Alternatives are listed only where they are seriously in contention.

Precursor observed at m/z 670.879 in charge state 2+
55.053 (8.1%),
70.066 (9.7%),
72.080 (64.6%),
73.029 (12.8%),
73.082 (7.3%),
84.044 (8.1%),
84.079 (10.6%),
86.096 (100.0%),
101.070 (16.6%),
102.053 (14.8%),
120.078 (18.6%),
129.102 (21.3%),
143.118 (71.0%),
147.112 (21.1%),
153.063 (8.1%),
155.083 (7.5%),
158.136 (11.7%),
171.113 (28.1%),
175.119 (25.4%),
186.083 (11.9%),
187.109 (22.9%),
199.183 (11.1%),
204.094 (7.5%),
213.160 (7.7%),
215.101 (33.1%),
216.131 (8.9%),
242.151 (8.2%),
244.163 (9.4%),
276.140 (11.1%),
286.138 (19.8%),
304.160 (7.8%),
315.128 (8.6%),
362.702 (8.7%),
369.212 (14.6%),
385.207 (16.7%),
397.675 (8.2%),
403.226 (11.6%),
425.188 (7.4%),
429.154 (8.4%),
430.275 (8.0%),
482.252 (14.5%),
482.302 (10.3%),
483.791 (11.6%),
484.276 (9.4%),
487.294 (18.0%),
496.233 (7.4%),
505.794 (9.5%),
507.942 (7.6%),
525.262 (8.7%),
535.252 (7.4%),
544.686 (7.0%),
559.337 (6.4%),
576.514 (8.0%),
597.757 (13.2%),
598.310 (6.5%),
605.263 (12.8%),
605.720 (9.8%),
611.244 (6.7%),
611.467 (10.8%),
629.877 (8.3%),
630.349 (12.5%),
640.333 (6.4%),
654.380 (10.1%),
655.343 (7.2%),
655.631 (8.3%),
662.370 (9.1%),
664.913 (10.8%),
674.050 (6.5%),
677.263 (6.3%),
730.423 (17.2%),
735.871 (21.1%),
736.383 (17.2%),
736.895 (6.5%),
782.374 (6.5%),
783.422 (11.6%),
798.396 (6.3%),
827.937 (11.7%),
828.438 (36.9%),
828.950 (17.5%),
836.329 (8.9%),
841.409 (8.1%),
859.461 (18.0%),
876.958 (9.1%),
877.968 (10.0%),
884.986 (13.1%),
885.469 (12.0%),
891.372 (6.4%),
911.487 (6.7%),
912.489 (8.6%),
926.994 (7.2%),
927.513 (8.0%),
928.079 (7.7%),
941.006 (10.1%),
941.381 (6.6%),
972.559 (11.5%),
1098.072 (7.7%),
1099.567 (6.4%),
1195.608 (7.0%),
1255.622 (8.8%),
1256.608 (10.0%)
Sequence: [Formyl]-VLQLETAAGAAIR
Confidence: low
Neutral mass: 1339.743 Da
Matched peaks: 72.080 imm(V) | 73.082 imm(V) 13C | 84.044 imm(E-H2O) | 86.096 imm(L/I) | 101.070 imm(Q) | 102.053 imm(E) | 175.119 y1 | 213.160 a2 | 369.212 b3 | 430.275 y4 | 482.302 b4 | 484.276 int LQLE | 487.294 y5 | 662.370 prec-NH3++ | 730.423 y8 | 783.422 b7 | 859.461 y9 | 911.487 b9 | 972.559 y10

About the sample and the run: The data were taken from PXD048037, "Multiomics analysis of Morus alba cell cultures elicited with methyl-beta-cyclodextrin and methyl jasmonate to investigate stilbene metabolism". Species of origin: Morus alba. The protease used was trypsin. Mass spectrometer 6550 iFunnel Q-TOF LC/MS, fragmentation CID.